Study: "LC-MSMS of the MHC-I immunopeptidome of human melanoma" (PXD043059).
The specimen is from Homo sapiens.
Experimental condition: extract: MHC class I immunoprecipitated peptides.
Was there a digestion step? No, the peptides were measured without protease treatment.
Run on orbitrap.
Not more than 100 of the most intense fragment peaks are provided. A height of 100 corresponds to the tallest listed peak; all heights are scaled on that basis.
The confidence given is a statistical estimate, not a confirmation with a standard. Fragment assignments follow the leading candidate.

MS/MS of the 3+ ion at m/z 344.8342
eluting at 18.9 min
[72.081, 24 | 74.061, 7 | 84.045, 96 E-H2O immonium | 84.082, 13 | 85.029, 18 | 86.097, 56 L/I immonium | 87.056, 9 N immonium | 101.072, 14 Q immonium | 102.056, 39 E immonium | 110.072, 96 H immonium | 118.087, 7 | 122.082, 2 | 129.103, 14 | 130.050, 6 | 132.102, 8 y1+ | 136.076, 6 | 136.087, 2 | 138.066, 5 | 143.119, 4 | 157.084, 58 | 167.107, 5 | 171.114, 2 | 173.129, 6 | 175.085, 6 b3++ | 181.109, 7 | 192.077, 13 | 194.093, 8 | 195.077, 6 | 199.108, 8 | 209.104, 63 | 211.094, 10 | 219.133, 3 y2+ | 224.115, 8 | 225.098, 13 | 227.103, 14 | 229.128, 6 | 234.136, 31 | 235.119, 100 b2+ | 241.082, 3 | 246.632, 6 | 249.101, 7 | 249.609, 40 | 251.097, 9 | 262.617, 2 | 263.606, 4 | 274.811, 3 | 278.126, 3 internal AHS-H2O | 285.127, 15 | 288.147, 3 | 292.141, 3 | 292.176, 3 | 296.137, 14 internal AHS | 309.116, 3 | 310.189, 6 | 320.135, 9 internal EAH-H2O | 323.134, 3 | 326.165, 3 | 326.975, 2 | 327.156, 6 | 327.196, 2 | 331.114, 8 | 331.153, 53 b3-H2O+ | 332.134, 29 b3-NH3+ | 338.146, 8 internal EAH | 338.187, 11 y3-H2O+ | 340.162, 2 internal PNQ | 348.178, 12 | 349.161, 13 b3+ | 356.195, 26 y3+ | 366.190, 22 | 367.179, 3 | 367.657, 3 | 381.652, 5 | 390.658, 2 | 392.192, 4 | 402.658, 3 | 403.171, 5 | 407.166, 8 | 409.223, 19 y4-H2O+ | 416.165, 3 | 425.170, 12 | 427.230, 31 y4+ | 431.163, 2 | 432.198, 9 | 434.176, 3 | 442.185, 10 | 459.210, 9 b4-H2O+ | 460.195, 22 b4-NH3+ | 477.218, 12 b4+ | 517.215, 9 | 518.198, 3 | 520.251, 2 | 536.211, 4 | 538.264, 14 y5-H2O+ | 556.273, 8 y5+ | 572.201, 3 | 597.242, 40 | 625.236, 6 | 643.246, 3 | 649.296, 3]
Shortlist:
- HPNQEAHSL (prob. 99%)
PTMs: none
Calculated monoisotopic mass: 1031.4785 Da
Mass error: +2.2 ppm
Bond coverage: 7 of 8
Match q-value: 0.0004
Protein match: Scavenger receptor class B member 1 (SCARB1, Q8WTV0)
Location: 362-370
Neutral mass: 1031.481 Da